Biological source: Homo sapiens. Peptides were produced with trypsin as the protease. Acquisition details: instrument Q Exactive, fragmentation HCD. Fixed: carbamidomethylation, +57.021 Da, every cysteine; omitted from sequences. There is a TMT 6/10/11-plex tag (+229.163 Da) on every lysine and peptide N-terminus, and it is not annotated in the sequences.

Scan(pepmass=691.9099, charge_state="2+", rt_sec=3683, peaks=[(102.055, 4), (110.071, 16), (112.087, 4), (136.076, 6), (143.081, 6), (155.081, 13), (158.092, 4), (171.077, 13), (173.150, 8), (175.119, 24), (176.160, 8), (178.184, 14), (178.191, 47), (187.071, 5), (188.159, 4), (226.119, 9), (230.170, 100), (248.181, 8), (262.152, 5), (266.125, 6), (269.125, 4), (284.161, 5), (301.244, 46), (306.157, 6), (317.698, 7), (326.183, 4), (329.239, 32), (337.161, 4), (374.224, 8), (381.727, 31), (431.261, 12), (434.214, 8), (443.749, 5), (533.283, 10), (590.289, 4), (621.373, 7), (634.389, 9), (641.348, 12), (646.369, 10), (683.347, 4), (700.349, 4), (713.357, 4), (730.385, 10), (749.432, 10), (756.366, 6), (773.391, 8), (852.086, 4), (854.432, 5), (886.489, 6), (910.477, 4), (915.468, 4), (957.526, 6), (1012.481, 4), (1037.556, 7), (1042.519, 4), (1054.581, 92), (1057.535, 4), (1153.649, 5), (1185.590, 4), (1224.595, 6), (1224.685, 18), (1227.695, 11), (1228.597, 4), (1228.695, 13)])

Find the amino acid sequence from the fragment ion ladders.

Precursor neutral mass is 1381.805 Da (m/z 691.9099, charge state 2+).

y fragments, read from the C-terminus, starting with one water and one proton (19.018):
y1 175.119: +156.101 = R
y2 262.152: +87.033 = S
y? 621.373: +359.221 = an unread stretch
y? 749.432: +128.059 = Q
y? 886.489: +137.057 = H
y? 957.526: +71.037 = A
y? 1054.581: +97.055 = P
The whole peptide (MH+) lies 328.23 above the last y ion, matching V with the terminal +229.16

b ladder (N-terminus first), start = proton (1.007):
b1 329.239: +328.232 = V with the terminal +229.16
b? 634.389: +305.150 = an unread stretch

Partial sequence: VPAHQ{359.221}SR.

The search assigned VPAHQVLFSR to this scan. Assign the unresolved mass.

VLF accounts for the 359.221 gap (calc. 359.221).
Calculated mass 1381.803 Da; observed 1381.805 Da.

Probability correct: 99%
Ions assigned:
immonium H	110.071
immonium R-NH3	112.087
y1-NH3+	158.092
y1+	175.119
intact tag	230.170
y2+	262.152
int(HQ)	266.125
a1+	301.244
int(PAH)	306.157
b1+	329.239
int(AHQ)	337.161
b5++	381.727
b6++	431.261
int(PAHQ)	434.214
y7++	443.749
int(PAHQV)	533.283
y5+	621.373
b4+	634.389
int(PAHQVL)	646.369
y6+	749.432
y7+	886.489
y8+	957.526
y9-NH3+	1037.556
y9+	1054.581